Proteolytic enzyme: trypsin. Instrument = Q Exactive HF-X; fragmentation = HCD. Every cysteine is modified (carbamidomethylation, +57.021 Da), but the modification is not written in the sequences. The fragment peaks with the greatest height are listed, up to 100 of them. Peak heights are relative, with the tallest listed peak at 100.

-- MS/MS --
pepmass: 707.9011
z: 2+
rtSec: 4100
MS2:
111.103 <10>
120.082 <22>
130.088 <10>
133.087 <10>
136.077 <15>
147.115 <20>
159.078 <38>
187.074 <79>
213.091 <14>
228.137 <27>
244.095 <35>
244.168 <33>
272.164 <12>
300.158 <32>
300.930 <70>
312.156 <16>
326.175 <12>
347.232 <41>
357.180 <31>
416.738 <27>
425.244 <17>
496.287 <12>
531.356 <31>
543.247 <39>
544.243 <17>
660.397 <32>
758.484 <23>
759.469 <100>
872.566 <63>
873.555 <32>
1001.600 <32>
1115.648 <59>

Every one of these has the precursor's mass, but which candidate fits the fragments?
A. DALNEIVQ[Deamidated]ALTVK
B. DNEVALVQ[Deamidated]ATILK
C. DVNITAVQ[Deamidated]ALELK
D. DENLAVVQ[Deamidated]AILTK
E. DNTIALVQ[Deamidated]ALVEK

Answer: A (DALNEIVQ[Deamidated]ALTVK). The counts of b and y ions that match are 10 for A, 1 for B, 1 for C, 2 for D and 1 for E.

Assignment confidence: 0.99
Interpreted peaks:
| m/z | ion |
|---|---|
| 759.469 | y_7 |
| 187.074 | b_2 |
| 1115.648 | y_10 |
| 347.232 | y_3 |
| 543.247 | b_5 |
| 159.078 | a_2 |
| 244.095 | NE internal |
| 300.158 | b_3 |
| 1001.600 | y_9 |
| 660.397 | y_6 |
| 357.180 | LNE internal |
| 531.356 | y_5 |
| 228.137 | LN internal |
| 147.115 | y_1 |
| 272.164 | a_3 |
| 130.088 | y_1-NH3 |